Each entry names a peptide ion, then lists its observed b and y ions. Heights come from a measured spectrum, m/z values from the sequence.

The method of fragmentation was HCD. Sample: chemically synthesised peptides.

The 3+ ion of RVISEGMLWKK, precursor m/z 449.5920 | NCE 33
147.11	41	y1
256.18	27	b2
275.21	56	y2
287.69	10	y4²⁺
353.21	7	y5²⁺
369.26	47	b3
381.72	7	y6²⁺
456.29	52	b4
461.29	54	y3
574.37	45	y4
585.34	29	b5
642.36	100	b6
705.41	8	y5
762.43	25	y6
773.40	31	b7
886.48	7	b8
891.48	4	y7

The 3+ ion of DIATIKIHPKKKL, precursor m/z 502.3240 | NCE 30
132.10	8	y1
229.12	29	b2
260.20	10	y2
300.16	5	b3
307.22	9	y5²⁺
375.75	1	y6²⁺
388.29	5	y3
401.20	3	b4
496.34	10	y8²⁺
516.39	1	y4
552.88	12	y9²⁺
603.41	31	y10²⁺
613.44	15	y5
638.93	100	y11²⁺
750.50	5	y6
863.58	4	y7
991.68	3	y8

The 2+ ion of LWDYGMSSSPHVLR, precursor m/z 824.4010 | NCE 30
175.12	19	y1
288.20	15	y2
300.17	46	b2
387.27	10	y3
415.20	79	b3
507.26	3	y9²⁺
524.33	4	y4
535.77	9	y10²⁺
617.31	13	y11²⁺
621.38	35	y5
635.28	4	b5
674.82	16	y12²⁺
708.42	25	y6
767.86	16	y13²⁺
795.45	34	y7
882.48	80	y8
1013.52	36	y9
1070.54	100	y10
1233.60	53	y11
1348.63	93	y12
1360.60	9	b12

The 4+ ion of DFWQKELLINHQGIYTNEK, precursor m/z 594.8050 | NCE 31
147.11	63	y1
246.13	9	y4²⁺
263.10	40	b2
276.16	20	y2
327.66	6	y5²⁺
390.20	23	y3
417.69	14	b6²⁺
449.18	17	b3
474.23	14	b7²⁺
491.25	40	y4
537.28	9	b13³⁺
545.27	49	y9²⁺
602.29	80	y10²⁺
643.35	11	y16³⁺
654.31	66	y5
658.83	89	y11²⁺
705.37	71	y17³⁺
712.87	6	b11²⁺
715.38	100	y12²⁺
754.40	17	y18³⁺
767.39	11	y6
771.92	29	y13²⁺
805.41	17	b13²⁺
824.41	60	y7
834.38	63	b6
836.44	29	y14²⁺
900.49	34	y15²⁺
943.48	6	b15²⁺
947.46	31	b7
952.47	26	y8
964.52	6	y16²⁺
1060.55	6	b8
1089.53	14	y9
1203.58	9	y10

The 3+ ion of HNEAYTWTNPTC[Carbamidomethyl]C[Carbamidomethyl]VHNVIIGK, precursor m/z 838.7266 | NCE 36
147.11	29	y1
204.13	100	y2
252.11	87	b2
317.22	52	y3
358.65	3	b6²⁺
381.15	35	b3
390.74	4	y7²⁺
430.30	23	y4
452.19	54	b4
529.37	3	y5
600.30	8	y10²⁺
615.25	59	b5
643.41	20	y6
699.36	19	y12²⁺
716.30	49	b6
780.47	28	y7
879.54	5	y8
902.38	23	b7
936.38	13	b15²⁺
993.40	11	b16²⁺
1003.43	18	b8
1039.57	10	y9
1117.47	24	b9
1199.60	13	y10
1300.65	8	y11
1397.70	24	y12
1511.75	4	y13

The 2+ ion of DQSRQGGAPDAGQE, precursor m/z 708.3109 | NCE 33
148.06	5	y1
244.09	9	b2
276.12	10	y2
331.12	1	b3
333.14	8	y3
400.69	2	b8²⁺
404.18	5	y4
449.21	2	b9²⁺
487.23	10	b4
506.73	9	b10²⁺
542.24	11	b11²⁺
570.76	7	b12²⁺
615.28	7	b5
616.26	47	y6
634.78	3	b13²⁺
672.31	6	b6
687.29	4	y7
729.33	11	b7
800.36	100	b8
897.42	5	b9
1012.44	38	b10
1083.48	27	b11
1085.50	2	y11
1140.50	24	b12
1172.53	7	y12
1268.56	2	b13

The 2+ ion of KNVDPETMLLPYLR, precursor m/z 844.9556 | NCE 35
175.12	17	y1
243.15	11	b2
288.20	3	y2
342.21	15	b3
451.27	1	y3
457.24	38	b4
548.32	28	y4
616.84	2	y10²⁺
661.40	10	y5
774.49	9	y6
784.38	1	b7
905.53	9	y7
915.42	1	b8
1006.58	17	y8
1028.51	1	b9
1135.62	6	y9
1141.59	3	b10
1232.67	100	y10
1347.70	12	y11
1446.77	4	y12
1560.81	1	y13

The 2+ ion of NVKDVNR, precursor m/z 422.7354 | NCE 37
175.12	28	y1
214.12	7	b2
289.16	9	y2
316.18	18	y5²⁺
365.71	5	y6²⁺
388.23	75	y3
457.24	2	b4
503.26	93	y4
631.35	100	y5
730.42	7	y6

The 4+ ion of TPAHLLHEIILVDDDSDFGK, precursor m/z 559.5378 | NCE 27
147.11	2	y1
204.13	8	y2
277.13	2	y5²⁺
334.65	1	y6²⁺
351.20	13	y3
385.72	1	b7²⁺
392.16	3	y7²⁺
449.67	4	y8²⁺
450.24	18	b8²⁺
466.23	11	y4
499.21	2	y9²⁺
506.78	61	b9²⁺
553.26	30	y5
563.32	100	b10²⁺
619.87	57	b11²⁺
668.29	22	y6
669.40	8	b12²⁺
726.91	6	b13²⁺
783.32	20	y7
784.43	1	b14²⁺
841.94	1	b15²⁺
898.34	37	y8
997.41	3	y9
1012.56	8	b9
1125.64	7	b10
1238.73	1	b11

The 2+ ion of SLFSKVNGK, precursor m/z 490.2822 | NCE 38
147.11	74	y1
201.12	62	b2
204.13	30	y2
316.69	8	y6²⁺
318.18	80	y3
390.22	24	y7²⁺
417.25	59	y4
545.34	33	y5
632.37	100	y6
779.44	74	y7